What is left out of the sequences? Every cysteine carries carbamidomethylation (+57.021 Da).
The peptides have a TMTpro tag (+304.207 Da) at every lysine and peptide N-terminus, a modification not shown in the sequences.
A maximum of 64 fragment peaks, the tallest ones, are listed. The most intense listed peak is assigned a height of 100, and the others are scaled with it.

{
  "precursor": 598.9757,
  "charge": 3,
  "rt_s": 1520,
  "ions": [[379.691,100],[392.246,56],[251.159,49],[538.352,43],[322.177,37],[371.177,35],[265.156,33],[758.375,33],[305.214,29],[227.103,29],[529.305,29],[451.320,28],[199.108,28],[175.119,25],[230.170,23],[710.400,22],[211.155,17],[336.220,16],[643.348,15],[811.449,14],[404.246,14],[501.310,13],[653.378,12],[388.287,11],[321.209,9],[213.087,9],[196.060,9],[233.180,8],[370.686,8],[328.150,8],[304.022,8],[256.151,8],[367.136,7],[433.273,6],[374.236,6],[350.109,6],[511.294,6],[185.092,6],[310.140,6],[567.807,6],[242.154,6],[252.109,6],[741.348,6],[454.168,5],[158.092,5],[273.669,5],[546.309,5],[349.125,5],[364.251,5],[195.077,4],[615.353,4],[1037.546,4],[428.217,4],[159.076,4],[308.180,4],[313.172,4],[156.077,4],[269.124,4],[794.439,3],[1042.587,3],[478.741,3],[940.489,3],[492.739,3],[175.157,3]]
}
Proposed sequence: SHNDPETGDSK - 99%
Elemental formula: C62[13C]14H121N17[15N]4O28
Monoisotopic mass: 1793.9041 Da
Explained intensity: 71%
Backbone bonds with an ion: 10 of 10
Source protein: Lipopolysaccharide-responsive and beige-like anchor protein (Lrba, A0A0G2JYR4)
Residues: 1185-1195
Peaks accounted for:
y1 +K	451.320
y2 +S	538.352
y3 +D	653.378
y4 +G	710.400
y5 +T	811.449
y6 +E	940.489
y7 +P	1037.546
b1 +S	392.246
b2 +H	529.305
b2^2+	265.156
b3 +N	643.348
b3^2+	322.177
b4 +D	758.375
b4^2+	379.691
b5^2+ +P	428.217
b6^2+ +E	492.739
b2-H2O	511.294
b2-H2O^2+	256.151
b3-H2O^2+	313.172
b4-NH3	741.348
b4-H2O^2+	370.686
b4-NH3^2+	371.177
a1	364.251
a2	501.310
a3	615.353
internal TG	159.076
internal DP-CO	185.092
internal PE-CO	199.108
internal DP	213.087
internal PE	227.103
internal HN	252.109
internal PET-H2O	310.140
internal PET	328.150
internal HND	367.136
intact tag	305.214

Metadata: Source organism: Rattus norvegicus. The sample: strain: Wistar (RjHan:WI), male; material: liver; fraction: 2. Enzyme: trypsin. Precursors were fragmented using HCD; instrument: Q Exactive HF.